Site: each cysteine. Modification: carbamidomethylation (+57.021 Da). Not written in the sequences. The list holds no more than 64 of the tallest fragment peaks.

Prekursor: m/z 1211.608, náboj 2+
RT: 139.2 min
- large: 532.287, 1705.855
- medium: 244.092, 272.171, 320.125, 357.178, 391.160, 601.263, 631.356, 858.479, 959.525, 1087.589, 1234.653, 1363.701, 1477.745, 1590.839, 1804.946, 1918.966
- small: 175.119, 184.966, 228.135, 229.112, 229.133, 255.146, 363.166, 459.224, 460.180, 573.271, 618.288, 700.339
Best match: FDGALNVDLNEFQTNLVPYPR
Est. probability: 99%
PTMs: none
Calculated mass: 2421.1965 Da
Bond coverage: 16 of 20
Measured neutral mass: 2421.201 Da
Peak annotations: 532.287 = y4, 1705.855 = y14, 1477.745 = y12, 631.356 = y5, 272.171 = y2, 1918.966 = y16, 959.525 = y8, 1590.839 = y13, 391.160 = b4, 320.125 = b3, 1234.653 = y10, 1363.701 = y11, 244.092 = NE internal, 601.263 = b6-17, 1087.589 = y9, 858.479 = y7, 357.178 = LNE internal, 363.166 = a4, 618.288 = b6, 255.146 = y2-17, 228.135 = LN internal, 175.119 = y1

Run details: Sample: Caenorhabditis elegans. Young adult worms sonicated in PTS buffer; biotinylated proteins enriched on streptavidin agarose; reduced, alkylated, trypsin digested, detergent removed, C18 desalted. Recorded for this sample: material: whole animals, neuronal proteins labelled by TurboID; genotype: pkc-1(nj3) loss of function; pan-neuronal TurboID; time: young adult; extract: streptavidin-enriched proteins, total peptides. Enzymatic digestion was performed using trypsin. MS2 spectra: HCD, acquired on Q Exactive HF.